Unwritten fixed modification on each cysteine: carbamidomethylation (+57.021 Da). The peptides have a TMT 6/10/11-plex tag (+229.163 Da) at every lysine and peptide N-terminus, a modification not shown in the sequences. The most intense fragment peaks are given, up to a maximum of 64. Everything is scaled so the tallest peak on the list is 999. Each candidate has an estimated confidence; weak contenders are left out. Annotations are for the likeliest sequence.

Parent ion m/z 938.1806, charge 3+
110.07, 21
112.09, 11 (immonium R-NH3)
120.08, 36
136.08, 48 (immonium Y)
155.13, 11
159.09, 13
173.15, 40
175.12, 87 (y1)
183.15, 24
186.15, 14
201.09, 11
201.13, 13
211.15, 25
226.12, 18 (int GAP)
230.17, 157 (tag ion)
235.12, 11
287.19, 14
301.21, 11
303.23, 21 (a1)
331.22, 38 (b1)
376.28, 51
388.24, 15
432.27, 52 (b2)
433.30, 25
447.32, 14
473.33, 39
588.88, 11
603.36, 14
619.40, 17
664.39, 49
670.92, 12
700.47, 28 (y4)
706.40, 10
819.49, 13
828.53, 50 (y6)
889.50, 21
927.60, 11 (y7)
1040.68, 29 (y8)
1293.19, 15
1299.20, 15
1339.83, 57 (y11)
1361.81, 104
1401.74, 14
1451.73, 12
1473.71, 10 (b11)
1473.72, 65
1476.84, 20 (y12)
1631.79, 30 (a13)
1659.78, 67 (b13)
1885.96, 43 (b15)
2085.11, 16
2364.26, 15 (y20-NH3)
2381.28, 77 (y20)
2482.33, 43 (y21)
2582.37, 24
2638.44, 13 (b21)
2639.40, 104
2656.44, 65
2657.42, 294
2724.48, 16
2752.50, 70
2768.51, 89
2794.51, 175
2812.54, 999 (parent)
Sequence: TTPSIIAYMEDGEILVGAPAKR with a sodium ion in place of a proton (+21.982 Da) (unlocalised)
Match confidence: possible, 40%
Close rivals: something else, possible, 60%

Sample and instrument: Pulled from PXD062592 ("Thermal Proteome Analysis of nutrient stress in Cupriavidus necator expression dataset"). This one is from Cupriavidus necator H16. Recorded for this sample: strain: H16; material: cells. Digest: trypsin. Instrument: Q Exactive. Where isotope peaks gave a fragment's charge, it was converted to its singly charged m/z.